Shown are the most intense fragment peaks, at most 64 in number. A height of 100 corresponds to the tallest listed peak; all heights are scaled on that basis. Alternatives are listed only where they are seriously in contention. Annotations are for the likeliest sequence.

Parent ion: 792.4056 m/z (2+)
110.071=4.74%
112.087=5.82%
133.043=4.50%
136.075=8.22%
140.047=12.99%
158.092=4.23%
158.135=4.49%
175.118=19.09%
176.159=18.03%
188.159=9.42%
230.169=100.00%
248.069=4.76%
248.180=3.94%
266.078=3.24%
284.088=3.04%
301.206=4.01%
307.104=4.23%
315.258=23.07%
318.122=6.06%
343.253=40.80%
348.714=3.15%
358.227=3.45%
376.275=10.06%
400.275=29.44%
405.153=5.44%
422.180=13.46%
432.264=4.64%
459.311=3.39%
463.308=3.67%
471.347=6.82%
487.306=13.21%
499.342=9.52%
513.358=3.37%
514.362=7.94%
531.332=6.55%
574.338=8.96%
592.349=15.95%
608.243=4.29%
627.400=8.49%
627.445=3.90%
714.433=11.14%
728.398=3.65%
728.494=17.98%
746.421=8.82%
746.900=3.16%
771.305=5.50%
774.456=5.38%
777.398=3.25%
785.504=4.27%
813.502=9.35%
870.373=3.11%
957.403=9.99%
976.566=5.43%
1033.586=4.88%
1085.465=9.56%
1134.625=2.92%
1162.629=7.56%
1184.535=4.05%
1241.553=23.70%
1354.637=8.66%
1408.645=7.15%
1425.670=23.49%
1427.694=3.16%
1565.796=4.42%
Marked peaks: 175.118 is y1; 422.180 is y3; 608.243 is y5; 771.305 is y6; 870.373 is y7; 957.403 is y8; 1085.465 is y9; 1184.535 is y10; 1241.553 is y11; 343.253 is b1; 400.275 is b2; 499.342 is b3; 627.400 is b4; 714.433 is b5; 813.502 is b6; 976.566 is b7; 1033.586 is b8; 1162.629 is b9; 158.092 is y1-NH3; 318.122 is y2-NH3; 405.153 is y3-NH3; 315.258 is a1; 471.347 is a3; 785.504 is a6; 1134.625 is a9; 248.069 is SC(+57.02) internal; 112.087 is immonium R-NH3; 133.043 is immonium C(cam); 136.075 is immonium Y; 230.169 is tag ion
Peptide candidates:
* (+229.16)-LGVQSVYGESC(+57.02)R (confidence 99%)
Elemental formula: C64[13C]4H111N18[15N]O22S
Calculated mass: 1582.7976 Da
Precursor mass error: -0.6 ppm
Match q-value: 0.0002
Protein match: NTR domain-containing protein (NEMVEDRAFT_v1g216776, A7SSJ2)
Measured neutral mass: 1582.797 Da

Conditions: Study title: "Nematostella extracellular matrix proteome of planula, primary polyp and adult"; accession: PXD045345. Species sampled: Nematostella vectensis. Experimental condition: material: decellularized mesoglea (extracellular matrix). Digestion: trypsin. Measured on Q Exactive.